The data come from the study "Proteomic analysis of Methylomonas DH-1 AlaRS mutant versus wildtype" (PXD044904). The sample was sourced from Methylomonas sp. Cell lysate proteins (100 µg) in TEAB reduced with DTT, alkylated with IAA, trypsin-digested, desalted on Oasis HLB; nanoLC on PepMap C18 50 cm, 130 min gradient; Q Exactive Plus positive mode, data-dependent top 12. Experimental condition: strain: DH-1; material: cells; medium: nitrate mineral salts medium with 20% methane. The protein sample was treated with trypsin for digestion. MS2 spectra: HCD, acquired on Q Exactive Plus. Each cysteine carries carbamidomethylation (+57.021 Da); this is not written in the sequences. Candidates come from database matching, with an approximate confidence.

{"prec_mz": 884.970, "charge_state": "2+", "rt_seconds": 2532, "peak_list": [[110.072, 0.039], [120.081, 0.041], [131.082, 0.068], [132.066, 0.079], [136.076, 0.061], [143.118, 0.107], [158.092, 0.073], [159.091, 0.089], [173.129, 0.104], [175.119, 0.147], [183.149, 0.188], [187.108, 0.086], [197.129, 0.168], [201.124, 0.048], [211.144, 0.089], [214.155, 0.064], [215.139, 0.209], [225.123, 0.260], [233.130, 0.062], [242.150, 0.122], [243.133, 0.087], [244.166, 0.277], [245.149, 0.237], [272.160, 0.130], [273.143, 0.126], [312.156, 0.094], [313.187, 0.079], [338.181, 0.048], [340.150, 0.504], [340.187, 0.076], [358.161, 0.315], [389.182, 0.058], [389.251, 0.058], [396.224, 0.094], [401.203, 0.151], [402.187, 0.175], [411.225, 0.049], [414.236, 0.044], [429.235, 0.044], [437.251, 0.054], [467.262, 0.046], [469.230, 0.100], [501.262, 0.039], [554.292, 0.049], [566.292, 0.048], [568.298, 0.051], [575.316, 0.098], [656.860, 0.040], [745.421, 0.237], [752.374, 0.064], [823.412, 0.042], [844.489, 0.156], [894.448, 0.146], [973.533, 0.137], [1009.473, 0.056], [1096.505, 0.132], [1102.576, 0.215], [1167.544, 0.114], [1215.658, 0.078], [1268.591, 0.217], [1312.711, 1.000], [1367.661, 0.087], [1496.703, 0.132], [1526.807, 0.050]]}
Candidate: EIDVPIEEVGLGETLR - 0.99
Theoretical neutral mass: 1767.9254 Da | Intensity explained: 57% | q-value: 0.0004 | Protein: Copper-exporting P-type ATPase (copA, A0A291IM21) | Residues: 247-262 | Observed mass: 1767.925 Da | Residues whose order the peaks leave open: E1-I2, G10-L11, G12-E13, T14-L15
What each peak is: y1-NH3 at 158.092; y1 at 175.119; int PI-CO at 183.149; int VP at 197.129; int PI at 211.144; a2 at 215.139; b2-H2O at 225.123; b2 at 243.133; int DVP at 312.156; b3-H2O at 340.150; int PIE at 340.187; b3 at 358.161; y3 at 389.251; int LGET at 401.203; y8-NH3 2+ at 414.236; int PIEE at 469.230; int PIEEV at 568.298; y5 at 575.316; y12 2+ at 656.860; y7 at 745.421; y8 at 844.489; y9 at 973.533; y10 at 1102.576; y11 at 1215.658; y12 at 1312.711; y14 at 1526.807